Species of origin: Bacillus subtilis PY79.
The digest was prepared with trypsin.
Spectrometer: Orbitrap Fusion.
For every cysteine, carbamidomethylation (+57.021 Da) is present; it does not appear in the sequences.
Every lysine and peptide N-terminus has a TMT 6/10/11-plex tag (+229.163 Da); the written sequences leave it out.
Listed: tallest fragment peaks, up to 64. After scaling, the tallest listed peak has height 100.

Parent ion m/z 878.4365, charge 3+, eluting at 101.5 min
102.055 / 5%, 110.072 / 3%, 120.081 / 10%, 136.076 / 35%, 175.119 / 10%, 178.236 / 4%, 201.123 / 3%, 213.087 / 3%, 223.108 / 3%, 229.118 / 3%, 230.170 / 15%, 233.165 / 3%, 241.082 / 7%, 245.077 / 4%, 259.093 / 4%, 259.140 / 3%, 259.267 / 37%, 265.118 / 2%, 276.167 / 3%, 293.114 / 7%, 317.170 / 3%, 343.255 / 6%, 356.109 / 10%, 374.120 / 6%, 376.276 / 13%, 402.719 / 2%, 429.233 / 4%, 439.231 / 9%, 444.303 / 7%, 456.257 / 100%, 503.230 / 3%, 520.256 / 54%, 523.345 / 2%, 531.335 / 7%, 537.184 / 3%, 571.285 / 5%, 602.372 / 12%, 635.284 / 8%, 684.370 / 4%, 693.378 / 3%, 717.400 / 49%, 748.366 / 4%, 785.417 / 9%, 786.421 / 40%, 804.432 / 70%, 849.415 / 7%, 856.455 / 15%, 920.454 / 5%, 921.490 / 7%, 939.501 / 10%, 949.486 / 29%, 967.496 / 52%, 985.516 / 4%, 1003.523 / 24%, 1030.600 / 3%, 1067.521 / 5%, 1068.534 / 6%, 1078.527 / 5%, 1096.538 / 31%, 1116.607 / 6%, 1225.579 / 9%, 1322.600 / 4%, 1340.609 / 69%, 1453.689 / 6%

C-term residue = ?
Arginine [R].

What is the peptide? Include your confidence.
* LTSADSYEEDLLFATLDPM(+15.99)TR, confident

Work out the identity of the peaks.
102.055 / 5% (E immonium), 110.072 / 3% (?), 120.081 / 10% (F immonium), 136.076 / 35% (Y immonium), 175.119 / 10% (y1+), 178.236 / 4% (?), 201.123 / 3% (int(DL-CO)), 213.087 / 3% (int(DP)), 223.108 / 3% (?), 229.118 / 3% (int(DL)), 230.170 / 15% (intact tag), 233.165 / 3% (?), 241.082 / 7% (int(EE-H2O)), 245.077 / 4% (int(ED)), 259.093 / 4% (int(EE)), 259.140 / 3% (y2-NH3+), 259.267 / 37% (?), 265.118 / 2% (int(YE-CO)), 276.167 / 3% (y2+), 293.114 / 7% (int(YE)), 317.170 / 3% (?), 343.255 / 6% (b1+), 356.109 / 10% (int(EED-H2O)), 374.120 / 6% (int(EED)), 376.276 / 13% (?), 402.719 / 2% (?), 429.233 / 4% (?), 439.231 / 9% (?), 444.303 / 7% (b2+), 456.257 / 100% (y4-CH4SO+), 503.230 / 3% (y4-NH3+), 520.256 / 54% (y4+), 523.345 / 2% (?), 531.335 / 7% (b3+), 537.184 / 3% (int(YEED)), 571.285 / 5% (y5-CH4SO+), 602.372 / 12% (b4+), 635.284 / 8% (y5+), 684.370 / 4% (y6-CH4SO+), 693.378 / 3% (?), 717.400 / 49% (b5+), 748.366 / 4% (y6+), 785.417 / 9% (y7-CH4SO+), 786.421 / 40% (b6-H2O+), 804.432 / 70% (b6+), 849.415 / 7% (y7+), 856.455 / 15% (y8-CH4SO+), 920.454 / 5% (y8+), 921.490 / 7% (?), 939.501 / 10% (a7+), 949.486 / 29% (b7-H2O+), 967.496 / 52% (b7+), 985.516 / 4% (?), 1003.523 / 24% (y9-CH4SO+), 1030.600 / 3% (?), 1067.521 / 5% (y9+), 1068.534 / 6% (y9+ isotope), 1078.527 / 5% (b8-H2O+), 1096.538 / 31% (b8+), 1116.607 / 6% (y10-CH4SO+), 1225.579 / 9% (b9+), 1322.600 / 4% (b10-H2O+), 1340.609 / 69% (b10+), 1453.689 / 6% (b11+)

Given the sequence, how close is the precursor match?
Error +3.6 ppm vs. calculated m/z 878.4333.

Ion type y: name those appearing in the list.
y1, y2, y4, y5, y6, y7, y8 and y9.

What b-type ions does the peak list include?
b1, b2, b3, b4, b5, b6, b7, b8, b9, b10 and b11.